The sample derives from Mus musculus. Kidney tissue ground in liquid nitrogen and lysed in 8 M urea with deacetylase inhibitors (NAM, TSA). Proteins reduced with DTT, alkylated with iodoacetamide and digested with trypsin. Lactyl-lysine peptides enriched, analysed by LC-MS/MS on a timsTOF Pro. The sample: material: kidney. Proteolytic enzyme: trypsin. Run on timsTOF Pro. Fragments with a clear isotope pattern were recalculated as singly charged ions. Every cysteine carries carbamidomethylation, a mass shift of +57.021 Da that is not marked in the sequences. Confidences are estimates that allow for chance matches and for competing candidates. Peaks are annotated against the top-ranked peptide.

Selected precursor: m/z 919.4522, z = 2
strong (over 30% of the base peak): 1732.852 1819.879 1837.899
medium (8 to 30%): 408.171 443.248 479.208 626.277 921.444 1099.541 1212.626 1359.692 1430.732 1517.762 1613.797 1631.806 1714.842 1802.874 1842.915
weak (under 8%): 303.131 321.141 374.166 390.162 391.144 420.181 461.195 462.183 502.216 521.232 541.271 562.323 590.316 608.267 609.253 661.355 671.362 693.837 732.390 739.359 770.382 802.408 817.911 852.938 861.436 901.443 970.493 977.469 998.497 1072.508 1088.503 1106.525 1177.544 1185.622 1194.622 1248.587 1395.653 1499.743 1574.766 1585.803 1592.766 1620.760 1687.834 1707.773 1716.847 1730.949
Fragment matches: [(321.141, "y3"), (408.171, "y4"), (479.208, "y5"), (626.277, "y6"), (739.359, "y7"), (977.469, "y9"), (1106.525, "y10"), (1177.544, "y11"), (1248.587, "y12"), (1395.653, "y13"), (443.248, "b3"), (590.316, "b4"), (661.355, "b5"), (732.390, "b6"), (861.436, "b7"), (998.497, "b8"), (1099.541, "b9"), (1212.626, "b10"), (1359.692, "b11"), (1430.732, "b12"), (1517.762, "b13"), (1631.806, "b14"), (1732.852, "b15"), (303.131, "y3-H2O"), (390.162, "y4-H2O"), (391.144, "y4-NH3"), (461.195, "y5-H2O"), (462.183, "y5-NH3"), (608.267, "y6-H2O"), (609.253, "y6-NH3"), (1088.503, "y10-H2O"), (1592.766, "y14-NH3"), (1707.773, "y15-NH3"), (541.271, "b9-H2O^2"), (1194.622, "b10-H2O"), (1499.743, "b13-H2O"), (1613.797, "b14-H2O"), (1714.842, "b15-H2O"), (562.323, "a4"), (970.493, "a8"), (1837.899, "precursor"), (374.166, "internal ASNT")]
Candidates, best first:
- LDK(+86.04)FAAEHTIFASNTS - 90%
Elemental formula: C82H124N20O28 | Monoisotopic mass: 1836.8894 Da | Mass error: +0.2 ppm | Share of listed intensity explained: 67% | Bond coverage: 13 of 15 | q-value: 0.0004 | Taxon: Mus musculus | Order taken from the database: L1-K3